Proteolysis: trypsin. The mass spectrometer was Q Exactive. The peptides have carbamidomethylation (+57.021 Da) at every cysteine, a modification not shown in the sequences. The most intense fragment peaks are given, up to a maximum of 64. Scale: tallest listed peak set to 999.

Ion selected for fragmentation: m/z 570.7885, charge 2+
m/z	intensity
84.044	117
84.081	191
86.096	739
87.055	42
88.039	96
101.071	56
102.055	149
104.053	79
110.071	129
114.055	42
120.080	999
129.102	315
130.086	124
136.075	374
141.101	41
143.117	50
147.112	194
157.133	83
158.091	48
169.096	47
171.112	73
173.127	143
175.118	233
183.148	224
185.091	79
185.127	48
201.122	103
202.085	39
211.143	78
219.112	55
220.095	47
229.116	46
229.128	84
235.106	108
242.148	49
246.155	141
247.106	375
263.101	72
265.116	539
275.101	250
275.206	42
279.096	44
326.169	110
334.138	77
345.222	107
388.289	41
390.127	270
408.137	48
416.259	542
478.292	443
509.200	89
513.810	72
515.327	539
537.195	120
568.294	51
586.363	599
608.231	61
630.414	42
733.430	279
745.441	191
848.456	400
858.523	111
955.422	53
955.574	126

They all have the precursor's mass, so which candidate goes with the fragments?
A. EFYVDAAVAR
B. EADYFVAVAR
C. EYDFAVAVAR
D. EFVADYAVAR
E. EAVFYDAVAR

C, sequence EYDFAVAVAR.

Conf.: 99%
Marked peaks:
84.044	immonium E-H2O
88.039	immonium D
102.055	a_1+
120.080	immonium F
136.075	immonium Y
143.117	AV-CO internal
158.091	y_1-NH3+
171.112	AV internal
175.118	y_1+
219.112	FA internal
229.128	y_2-NH3+
235.106	DF-CO internal
242.148	AVA internal
246.155	y_2+
263.101	DF internal
265.116	a_2+
275.101	b_2-H2O+
279.096	YD internal
334.138	DFA internal
345.222	y_3+
390.127	b_3-H2O+
408.137	b_3+
416.259	y_4+
515.327	y_5+
537.195	b_4-H2O+
586.363	y_6+
608.231	b_5-H2O+
733.430	y_7+
848.456	y_8+